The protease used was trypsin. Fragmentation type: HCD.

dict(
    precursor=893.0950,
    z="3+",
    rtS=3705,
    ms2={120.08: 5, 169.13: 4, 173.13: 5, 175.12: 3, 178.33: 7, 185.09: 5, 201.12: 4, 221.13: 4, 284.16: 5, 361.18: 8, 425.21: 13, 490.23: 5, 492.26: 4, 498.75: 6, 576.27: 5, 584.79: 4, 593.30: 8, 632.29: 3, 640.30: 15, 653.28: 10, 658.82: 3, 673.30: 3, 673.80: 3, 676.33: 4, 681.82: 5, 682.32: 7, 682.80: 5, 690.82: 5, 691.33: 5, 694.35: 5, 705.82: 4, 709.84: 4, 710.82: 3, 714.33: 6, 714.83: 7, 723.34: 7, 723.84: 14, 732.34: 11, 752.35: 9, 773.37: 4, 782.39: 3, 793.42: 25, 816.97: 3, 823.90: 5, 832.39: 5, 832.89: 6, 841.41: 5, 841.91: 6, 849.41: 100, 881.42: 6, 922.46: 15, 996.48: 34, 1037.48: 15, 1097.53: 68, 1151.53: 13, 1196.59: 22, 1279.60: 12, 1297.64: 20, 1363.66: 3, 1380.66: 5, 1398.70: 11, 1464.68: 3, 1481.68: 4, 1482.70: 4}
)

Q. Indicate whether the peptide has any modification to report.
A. The answer is no.

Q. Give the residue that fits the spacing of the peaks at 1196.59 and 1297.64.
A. gap=101.05; residue=threonine (T); residue mass=101.05

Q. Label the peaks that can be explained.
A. 175.12 (y1), 361.18 (y3), 490.23 (y4), 653.28 (y5), 752.35 (y6), 849.41 (y7), 425.21 (y7^2), 996.48 (y8), 498.75 (y8^2), 1097.53 (y9), 1196.59 (y10), 1297.64 (y11), 1398.70 (y12), 492.26 (b4), 593.30 (b5), 694.35 (b6), 793.42 (b7), 922.46 (b8), 1037.48 (b9), 1151.53 (b10), 576.27 (b10^2), 1279.60 (b11), 640.30 (b11^2), 1380.66 (b12), 690.82 (b12^2), 1481.68 (b13), 841.41 (b15^2), 832.39 (y7-NH3), 691.33 (y12-NH3^2), 676.33 (b6-H2O), 681.82 (b12-H2O^2), 682.32 (b12-NH3^2), 1464.68 (b13-NH3), 732.34 (b13-H2O^2), 832.89 (b15-NH3^2), 173.13 (internal-TV-CO), 201.12 (internal-TV), 120.08 (imm(F)), 841.91 (b15^2+i)

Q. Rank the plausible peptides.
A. SRTFTTVEDNQTTVTFPVYEGER, confident, 99%

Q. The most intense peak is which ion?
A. m/z 849.41 is y7: the last 7 residues (PVYEGER), charge 1+.

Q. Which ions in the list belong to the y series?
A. y1, y3, y4, y5, y6, y7, y8, y9, y10, y11 and y12.

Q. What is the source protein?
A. non-chaperonin molecular chaperone ATPase (Rt10032_c01g0374, A0A511K7S9, Rhodotorula toruloides), residues 488 to 510; the same sequence is also encoded elsewhere (other genes: 2).